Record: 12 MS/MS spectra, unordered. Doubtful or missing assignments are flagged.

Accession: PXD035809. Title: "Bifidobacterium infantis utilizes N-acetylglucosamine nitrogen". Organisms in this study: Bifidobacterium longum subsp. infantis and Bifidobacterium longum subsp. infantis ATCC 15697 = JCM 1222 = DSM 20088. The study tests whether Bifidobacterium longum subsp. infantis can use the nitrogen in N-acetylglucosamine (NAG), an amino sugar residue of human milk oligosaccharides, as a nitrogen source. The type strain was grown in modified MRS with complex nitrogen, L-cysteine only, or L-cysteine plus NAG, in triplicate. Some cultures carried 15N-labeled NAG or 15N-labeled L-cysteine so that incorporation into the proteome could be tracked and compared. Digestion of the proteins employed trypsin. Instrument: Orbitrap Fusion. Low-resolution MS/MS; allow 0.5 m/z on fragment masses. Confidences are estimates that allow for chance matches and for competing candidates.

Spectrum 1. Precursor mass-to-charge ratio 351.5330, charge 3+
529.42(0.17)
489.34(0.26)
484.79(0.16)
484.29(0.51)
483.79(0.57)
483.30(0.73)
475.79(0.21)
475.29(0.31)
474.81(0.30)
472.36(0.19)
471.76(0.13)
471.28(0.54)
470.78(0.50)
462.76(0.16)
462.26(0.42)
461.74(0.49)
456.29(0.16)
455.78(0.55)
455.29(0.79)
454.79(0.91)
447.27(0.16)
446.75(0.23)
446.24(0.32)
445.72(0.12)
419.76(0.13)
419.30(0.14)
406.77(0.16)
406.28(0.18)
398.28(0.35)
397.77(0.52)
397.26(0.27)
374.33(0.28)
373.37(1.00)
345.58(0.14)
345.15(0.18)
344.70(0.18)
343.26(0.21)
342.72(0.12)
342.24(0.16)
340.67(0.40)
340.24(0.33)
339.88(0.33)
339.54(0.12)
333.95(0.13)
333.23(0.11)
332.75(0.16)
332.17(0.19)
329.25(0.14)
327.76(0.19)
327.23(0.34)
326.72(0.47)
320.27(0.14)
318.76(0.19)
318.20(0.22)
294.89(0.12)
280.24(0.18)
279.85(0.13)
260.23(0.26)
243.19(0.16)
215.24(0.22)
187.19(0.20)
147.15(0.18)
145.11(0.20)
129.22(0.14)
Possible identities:
#1 SGNHQGVILK - 99%
Mods: none
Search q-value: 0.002
Labelled peaks:
147.15 y1
260.23 y2
373.37 y3
529.42 y5
329.25 y6²⁺
454.79 y8²⁺
483.30 y9²⁺
145.11 b2
340.67 b7²⁺
397.26 b8²⁺
374.33 y3 M+1

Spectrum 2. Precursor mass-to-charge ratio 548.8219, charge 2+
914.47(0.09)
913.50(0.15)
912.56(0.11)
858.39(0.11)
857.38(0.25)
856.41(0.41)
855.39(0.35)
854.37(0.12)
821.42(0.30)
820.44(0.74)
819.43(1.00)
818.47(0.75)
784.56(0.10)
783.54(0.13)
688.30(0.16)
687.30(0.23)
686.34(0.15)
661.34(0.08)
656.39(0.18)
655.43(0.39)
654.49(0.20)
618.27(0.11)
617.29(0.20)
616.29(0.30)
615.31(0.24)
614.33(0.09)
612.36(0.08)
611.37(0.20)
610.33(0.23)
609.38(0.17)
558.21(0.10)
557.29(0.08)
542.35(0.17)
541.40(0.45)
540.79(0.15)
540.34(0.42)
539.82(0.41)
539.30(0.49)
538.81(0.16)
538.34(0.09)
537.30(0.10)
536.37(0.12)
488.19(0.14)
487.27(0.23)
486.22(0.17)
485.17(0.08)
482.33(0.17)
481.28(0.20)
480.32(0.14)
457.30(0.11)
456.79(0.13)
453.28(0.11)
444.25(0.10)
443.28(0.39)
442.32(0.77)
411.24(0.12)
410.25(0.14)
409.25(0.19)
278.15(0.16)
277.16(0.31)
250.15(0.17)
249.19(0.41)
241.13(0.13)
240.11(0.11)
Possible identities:
#1 IAEEIVPAVR - 85%
#2 another sequence or form - 15%
Mods: none
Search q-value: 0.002
Labelled peaks:
442.32 y4
541.40 y5
654.49 y6
783.54 y7
912.56 y8
456.79 y8²⁺
655.43 b6
539.82 precursor-H2O²⁺
542.35 y5 M+1
656.39 b6 M+1

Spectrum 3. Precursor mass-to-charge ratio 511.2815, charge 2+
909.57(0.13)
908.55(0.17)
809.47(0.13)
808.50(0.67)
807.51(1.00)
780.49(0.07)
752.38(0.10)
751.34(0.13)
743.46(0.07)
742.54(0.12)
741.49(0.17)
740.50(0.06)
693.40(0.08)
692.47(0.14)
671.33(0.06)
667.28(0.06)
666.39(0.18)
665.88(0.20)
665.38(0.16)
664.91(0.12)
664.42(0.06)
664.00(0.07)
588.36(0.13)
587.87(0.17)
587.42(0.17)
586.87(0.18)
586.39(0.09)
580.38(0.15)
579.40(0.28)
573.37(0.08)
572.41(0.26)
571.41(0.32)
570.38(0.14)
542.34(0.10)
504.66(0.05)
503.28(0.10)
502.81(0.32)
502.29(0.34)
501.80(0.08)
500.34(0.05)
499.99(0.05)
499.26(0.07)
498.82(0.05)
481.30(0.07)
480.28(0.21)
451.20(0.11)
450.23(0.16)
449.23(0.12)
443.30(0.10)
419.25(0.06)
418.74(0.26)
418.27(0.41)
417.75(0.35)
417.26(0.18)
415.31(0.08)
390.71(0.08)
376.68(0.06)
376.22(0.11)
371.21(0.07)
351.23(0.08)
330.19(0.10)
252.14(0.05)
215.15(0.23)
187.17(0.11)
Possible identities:
#1 ITDLVEFGK - 95%
Mods: none
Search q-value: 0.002
Labelled peaks:
351.23 y3
480.28 y4
579.40 y5
692.47 y6
807.51 y7
908.55 y8
215.15 b2
330.19 b3
443.30 b4
542.34 b5
671.33 b6
415.31 a4
187.17 a2 or y2-NH3
502.29 precursor-H2O²⁺
481.30 y4 M+1
580.38 y5 M+1
693.40 y6 M+1
808.50 y7 M+1

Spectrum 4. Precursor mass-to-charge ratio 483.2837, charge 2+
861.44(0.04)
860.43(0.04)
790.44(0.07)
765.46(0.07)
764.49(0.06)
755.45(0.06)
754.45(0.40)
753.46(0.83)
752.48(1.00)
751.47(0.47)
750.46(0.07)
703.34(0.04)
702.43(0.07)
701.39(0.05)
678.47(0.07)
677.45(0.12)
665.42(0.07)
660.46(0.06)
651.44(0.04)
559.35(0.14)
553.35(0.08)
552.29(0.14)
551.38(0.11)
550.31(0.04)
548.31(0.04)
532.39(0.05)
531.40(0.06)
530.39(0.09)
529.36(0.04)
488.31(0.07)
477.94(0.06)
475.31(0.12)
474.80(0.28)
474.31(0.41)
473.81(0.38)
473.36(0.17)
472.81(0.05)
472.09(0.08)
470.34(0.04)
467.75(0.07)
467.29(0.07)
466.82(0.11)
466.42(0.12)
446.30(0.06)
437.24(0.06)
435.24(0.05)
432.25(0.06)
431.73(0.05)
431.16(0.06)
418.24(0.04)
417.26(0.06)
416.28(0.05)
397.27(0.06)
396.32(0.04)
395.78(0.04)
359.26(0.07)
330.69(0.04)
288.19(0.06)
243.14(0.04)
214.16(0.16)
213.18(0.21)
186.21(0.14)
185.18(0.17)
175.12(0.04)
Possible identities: no confident match

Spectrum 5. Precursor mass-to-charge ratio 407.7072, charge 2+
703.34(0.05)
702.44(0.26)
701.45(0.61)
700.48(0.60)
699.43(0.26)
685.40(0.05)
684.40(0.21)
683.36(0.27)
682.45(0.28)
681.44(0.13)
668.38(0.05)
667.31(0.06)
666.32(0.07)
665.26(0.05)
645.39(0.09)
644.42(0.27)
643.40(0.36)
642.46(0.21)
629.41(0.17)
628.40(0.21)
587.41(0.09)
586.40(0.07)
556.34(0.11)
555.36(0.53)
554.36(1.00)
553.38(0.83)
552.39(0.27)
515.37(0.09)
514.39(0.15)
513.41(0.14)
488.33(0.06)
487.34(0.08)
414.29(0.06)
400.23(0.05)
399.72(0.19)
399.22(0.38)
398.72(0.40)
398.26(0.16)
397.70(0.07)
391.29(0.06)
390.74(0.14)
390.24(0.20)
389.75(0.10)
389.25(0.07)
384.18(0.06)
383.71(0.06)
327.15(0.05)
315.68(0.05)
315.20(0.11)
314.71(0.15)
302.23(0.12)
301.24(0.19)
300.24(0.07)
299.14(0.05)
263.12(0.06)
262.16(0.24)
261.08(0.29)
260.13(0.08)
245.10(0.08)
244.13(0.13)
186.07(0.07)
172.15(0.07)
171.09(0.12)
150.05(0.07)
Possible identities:
#1 NLTSHDK - 50%
#2 another sequence or form - 50%
Labelled peaks:
587.41 y5
700.48 y6
553.38 b5
398.26 b4-H2O
301.24 a3
398.72 precursor-H2O²⁺

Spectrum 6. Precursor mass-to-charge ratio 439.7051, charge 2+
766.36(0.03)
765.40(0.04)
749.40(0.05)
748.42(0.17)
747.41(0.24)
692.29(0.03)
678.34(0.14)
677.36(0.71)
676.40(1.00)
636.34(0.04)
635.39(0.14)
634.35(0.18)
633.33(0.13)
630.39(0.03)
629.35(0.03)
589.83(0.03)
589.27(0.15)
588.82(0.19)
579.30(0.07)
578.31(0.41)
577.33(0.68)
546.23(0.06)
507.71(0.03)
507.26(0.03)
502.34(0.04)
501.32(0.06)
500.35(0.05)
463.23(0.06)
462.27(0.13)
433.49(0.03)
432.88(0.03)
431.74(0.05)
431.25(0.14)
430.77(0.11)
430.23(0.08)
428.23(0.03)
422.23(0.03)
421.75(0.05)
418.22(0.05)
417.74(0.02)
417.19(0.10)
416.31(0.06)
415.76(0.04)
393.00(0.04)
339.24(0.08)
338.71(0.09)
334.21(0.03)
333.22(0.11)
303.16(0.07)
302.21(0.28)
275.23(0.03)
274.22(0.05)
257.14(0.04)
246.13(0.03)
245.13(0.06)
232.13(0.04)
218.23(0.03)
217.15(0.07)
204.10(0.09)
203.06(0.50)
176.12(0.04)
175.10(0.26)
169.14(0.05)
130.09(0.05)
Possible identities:
#1 MAVDETGR - 98%
Mods: none
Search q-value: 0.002
Labelled peaks:
232.13 y2
333.22 y3
462.27 y4
577.33 y5
676.40 y6
338.71 y6²⁺
747.41 y7
203.06 b2
302.21 b3
417.19 b4
546.23 b5
629.35 b6-H2O
274.22 a3
175.10 y1 or a2
430.77 precursor-H2O²⁺

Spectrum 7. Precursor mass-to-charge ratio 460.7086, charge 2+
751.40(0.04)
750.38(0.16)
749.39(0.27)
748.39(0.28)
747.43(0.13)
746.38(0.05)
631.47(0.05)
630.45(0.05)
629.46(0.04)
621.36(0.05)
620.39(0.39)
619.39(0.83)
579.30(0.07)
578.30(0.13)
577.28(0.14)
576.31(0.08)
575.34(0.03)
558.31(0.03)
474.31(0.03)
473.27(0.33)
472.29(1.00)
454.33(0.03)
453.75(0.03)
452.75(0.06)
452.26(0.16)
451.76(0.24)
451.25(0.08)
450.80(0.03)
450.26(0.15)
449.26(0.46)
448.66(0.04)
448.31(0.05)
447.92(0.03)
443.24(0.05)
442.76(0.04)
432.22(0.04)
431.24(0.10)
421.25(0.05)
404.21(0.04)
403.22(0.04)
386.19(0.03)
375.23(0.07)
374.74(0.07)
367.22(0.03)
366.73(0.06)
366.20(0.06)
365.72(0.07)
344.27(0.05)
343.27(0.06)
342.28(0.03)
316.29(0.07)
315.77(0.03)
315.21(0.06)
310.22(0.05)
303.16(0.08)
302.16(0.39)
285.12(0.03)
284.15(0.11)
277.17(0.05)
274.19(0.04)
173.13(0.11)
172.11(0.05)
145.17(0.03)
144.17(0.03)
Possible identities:
#1 DGEFPAER - 95%
Mods: none
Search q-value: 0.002
Labelled peaks:
375.23 y3
472.29 y4
619.39 y5
748.39 y6
173.13 b2
302.16 b3
449.26 b4
746.38 b7
454.33 y4-H2O
284.15 b3-H2O
431.24 b4-H2O
145.17 a2
274.19 a3
421.25 a4
451.76 precursor-H2O²⁺
450.26 b4 M+1
473.27 y4 M+1
620.39 y5 M+1

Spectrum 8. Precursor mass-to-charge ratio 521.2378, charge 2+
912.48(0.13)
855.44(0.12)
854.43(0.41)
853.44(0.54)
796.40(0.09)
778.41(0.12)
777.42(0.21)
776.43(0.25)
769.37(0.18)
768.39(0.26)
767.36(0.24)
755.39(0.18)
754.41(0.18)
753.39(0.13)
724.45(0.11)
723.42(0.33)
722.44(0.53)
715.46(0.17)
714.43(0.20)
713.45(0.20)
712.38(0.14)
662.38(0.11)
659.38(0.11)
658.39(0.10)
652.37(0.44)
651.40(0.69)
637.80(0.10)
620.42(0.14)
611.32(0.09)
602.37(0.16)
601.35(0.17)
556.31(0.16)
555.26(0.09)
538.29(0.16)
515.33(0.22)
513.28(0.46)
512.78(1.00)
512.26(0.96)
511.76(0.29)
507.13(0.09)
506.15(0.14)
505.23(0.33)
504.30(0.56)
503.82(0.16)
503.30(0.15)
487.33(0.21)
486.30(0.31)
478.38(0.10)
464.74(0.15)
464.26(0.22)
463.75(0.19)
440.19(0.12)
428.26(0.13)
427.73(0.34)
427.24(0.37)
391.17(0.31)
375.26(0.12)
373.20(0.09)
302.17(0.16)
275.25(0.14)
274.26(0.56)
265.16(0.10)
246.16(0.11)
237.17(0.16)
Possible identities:
#1 STMAFEEAR - 95%
Mods: none
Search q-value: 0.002
Labelled peaks:
246.16 y2
375.26 y3
504.30 y4
651.40 y5
722.44 y6
853.44 y7
427.24 y7²⁺
391.17 b4
538.29 b5
796.40 b7
302.17 b3-H2O
373.20 b4-H2O
512.26 precursor-H2O²⁺

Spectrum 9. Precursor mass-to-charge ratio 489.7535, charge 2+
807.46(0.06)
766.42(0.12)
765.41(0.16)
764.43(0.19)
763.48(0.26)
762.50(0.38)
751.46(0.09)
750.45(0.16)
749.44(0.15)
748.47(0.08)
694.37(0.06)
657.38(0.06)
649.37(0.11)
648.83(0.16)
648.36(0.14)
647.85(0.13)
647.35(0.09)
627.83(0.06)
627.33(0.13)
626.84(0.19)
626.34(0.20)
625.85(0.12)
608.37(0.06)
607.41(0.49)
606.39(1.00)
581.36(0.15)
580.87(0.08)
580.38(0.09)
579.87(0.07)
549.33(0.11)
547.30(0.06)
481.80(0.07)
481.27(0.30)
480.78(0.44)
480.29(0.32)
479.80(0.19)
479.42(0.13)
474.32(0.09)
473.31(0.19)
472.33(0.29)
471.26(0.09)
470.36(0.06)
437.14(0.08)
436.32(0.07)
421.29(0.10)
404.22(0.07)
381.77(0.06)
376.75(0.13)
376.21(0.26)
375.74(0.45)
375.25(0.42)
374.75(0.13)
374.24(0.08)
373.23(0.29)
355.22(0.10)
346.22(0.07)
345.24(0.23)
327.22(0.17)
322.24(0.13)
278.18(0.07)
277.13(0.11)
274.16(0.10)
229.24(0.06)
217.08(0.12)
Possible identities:
#1 TDGVGQVFR - 90%
Mods: none
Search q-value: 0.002
Labelled peaks:
322.24 y2
421.29 y3
549.33 y4
606.39 y5
762.50 y7
381.77 y7²⁺
217.08 b2
274.16 b3
373.23 b4
657.38 b7
404.22 y3-NH3
355.22 b4-H2O
480.78 precursor-H2O²⁺
374.24 b4 M+1
607.41 y5 M+1

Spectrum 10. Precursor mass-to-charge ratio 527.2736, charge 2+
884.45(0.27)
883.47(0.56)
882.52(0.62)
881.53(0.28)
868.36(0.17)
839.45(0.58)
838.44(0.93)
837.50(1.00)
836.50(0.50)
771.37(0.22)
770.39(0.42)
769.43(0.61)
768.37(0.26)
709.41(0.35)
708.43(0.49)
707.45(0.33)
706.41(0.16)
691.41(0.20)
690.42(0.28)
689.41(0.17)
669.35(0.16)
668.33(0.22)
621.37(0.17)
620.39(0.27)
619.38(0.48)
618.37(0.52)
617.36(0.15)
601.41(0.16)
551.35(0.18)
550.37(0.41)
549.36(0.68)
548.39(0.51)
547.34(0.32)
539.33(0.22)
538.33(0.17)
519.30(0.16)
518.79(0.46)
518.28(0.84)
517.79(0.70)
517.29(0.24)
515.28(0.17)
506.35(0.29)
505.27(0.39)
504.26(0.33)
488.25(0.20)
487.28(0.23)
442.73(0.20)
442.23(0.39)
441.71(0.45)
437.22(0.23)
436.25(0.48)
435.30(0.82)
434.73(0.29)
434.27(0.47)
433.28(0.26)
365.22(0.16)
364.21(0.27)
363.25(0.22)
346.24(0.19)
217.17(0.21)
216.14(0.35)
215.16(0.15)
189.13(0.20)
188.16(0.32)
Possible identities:
#1 TALM[Oxidation]DAFIR - 65%
#2 another sequence or form - 35%
Labelled peaks:
435.30 y3
768.37 y6
881.53 y7
433.28 b4
548.39 b5
601.41 b6-H2O
518.28 precursor-H2O²⁺

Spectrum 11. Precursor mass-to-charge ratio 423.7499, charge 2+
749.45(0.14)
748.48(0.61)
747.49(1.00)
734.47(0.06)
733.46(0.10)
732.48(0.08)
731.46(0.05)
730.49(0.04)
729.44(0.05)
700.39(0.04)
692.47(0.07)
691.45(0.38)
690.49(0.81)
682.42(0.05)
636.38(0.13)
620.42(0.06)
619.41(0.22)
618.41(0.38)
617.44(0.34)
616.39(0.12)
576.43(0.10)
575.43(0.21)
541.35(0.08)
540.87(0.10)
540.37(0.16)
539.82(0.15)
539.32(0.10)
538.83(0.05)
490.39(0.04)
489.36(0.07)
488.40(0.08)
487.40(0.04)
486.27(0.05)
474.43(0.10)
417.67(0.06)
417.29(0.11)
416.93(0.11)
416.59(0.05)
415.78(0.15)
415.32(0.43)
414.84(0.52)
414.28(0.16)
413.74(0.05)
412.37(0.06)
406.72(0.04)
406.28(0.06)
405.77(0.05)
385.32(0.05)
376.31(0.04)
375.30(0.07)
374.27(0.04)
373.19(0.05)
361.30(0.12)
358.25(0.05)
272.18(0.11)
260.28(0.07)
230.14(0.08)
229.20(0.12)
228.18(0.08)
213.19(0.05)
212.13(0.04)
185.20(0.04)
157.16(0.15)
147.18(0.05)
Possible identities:
#1 VGDTLTLK - 90%
Mods: none
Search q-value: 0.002
Labelled peaks:
147.18 y1
260.28 y2
361.30 y3
474.43 y4
575.43 y5
690.49 y6
747.49 y7
157.16 b2
272.18 b3
373.19 b4
486.27 b5
700.39 b7
729.44 y7-H2O
682.42 b7-H2O
414.84 precursor-H2O²⁺
576.43 y5 M+1
691.45 y6 M+1
748.48 y7 M+1

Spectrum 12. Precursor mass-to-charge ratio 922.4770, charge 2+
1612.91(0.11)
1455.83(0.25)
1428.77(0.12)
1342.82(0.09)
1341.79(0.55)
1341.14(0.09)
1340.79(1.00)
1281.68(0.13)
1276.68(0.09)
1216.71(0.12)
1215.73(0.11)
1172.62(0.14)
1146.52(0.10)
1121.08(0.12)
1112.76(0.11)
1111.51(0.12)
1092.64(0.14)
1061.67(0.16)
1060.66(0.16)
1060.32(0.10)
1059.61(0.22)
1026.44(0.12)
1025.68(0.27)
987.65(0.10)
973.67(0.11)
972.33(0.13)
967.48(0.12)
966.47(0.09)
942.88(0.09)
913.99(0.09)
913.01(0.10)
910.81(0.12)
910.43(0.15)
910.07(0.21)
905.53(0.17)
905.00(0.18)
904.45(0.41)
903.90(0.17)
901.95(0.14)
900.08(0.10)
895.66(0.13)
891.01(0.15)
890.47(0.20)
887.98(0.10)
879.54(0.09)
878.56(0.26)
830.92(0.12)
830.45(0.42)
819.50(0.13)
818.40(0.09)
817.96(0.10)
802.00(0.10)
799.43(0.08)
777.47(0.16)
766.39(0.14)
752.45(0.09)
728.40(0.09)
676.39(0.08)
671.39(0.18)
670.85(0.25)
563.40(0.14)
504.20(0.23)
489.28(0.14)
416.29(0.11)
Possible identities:
#1 AIGFDPAM[Oxidation]FTTLFALGR - 99%
Mods: oxidation on M8
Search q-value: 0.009
Labelled peaks:
416.29 y4
563.40 y5
676.39 y6
777.47 y7
878.56 y8
1025.68 y9
1172.62 y10
1340.79 y12
1455.83 y13
728.40 y13²⁺
802.00 y14²⁺
830.45 y15²⁺
819.50 b8
966.47 b9
1281.68 b12
1428.77 b13
1612.91 b15
879.54 y8 M+1